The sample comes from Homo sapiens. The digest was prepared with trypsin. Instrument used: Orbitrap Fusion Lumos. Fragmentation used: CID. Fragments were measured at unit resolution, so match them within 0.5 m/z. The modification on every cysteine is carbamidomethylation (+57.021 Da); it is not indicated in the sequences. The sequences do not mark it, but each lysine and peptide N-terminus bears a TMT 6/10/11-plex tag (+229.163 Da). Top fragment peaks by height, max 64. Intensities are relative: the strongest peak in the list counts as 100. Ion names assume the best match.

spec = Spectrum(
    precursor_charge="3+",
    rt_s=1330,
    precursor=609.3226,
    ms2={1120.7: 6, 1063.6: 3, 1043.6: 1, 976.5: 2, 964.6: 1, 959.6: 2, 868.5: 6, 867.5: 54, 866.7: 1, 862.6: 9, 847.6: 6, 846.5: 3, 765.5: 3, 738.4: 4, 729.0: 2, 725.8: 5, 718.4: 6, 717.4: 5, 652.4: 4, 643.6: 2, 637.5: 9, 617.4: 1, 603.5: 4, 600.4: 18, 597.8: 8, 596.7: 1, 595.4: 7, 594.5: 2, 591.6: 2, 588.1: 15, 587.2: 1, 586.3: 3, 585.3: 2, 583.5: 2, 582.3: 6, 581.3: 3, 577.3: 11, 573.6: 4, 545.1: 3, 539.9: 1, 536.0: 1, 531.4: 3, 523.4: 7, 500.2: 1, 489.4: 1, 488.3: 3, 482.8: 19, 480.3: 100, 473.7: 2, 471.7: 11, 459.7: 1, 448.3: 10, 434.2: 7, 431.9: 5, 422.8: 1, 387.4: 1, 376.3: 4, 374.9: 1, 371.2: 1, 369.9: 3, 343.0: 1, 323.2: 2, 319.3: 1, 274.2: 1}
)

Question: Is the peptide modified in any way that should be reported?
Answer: Yes. The peptide carries the following: oxidation on M10.

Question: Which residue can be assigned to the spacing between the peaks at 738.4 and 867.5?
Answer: The gap is 129.1, which matches glutamate (E), residue mass 129.0.

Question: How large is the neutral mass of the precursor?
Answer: The m/z less the proton mass (1.00728), all multiplied by 3, is 1824.946 Da.

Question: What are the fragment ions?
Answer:
376.3 → y(1)
523.4 → y(2)
637.5 → y(3)
765.5 → y(4)
862.6 → y(5)
431.9 → y(5)(2+)
959.6 → y(6)
545.1 → y(7)(2+)
738.4 → b(4)
369.9 → b(4)(2+)
867.5 → b(5)
434.2 → b(5)(2+)
482.8 → b(6)(2+)
531.4 → b(7)(2+)
595.4 → b(8)(2+)
652.4 → b(9)(2+)
725.8 → b(10)(2+)
600.4 → y(8)-H2O(2+)
471.7 → y(6)-NH3(2+) or y(6)-H2O(2+)
480.3 → y(6)(2+) or b(2)
868.5 → b(5) M+1

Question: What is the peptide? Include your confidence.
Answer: LHEEEPPQNM[Oxidation]K, confident

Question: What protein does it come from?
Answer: Eukaryotic translation initiation factor 2A (EIF2A, Q9BY44), residues 461 to 471.

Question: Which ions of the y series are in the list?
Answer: y1, y2, y3, y4, y5, y6 and y7.

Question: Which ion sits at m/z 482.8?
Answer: mz=482.8; ion=b(6)(2+); description=the first 6 residues (LHEEEP), charge 2+

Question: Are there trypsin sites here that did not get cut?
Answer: Zero.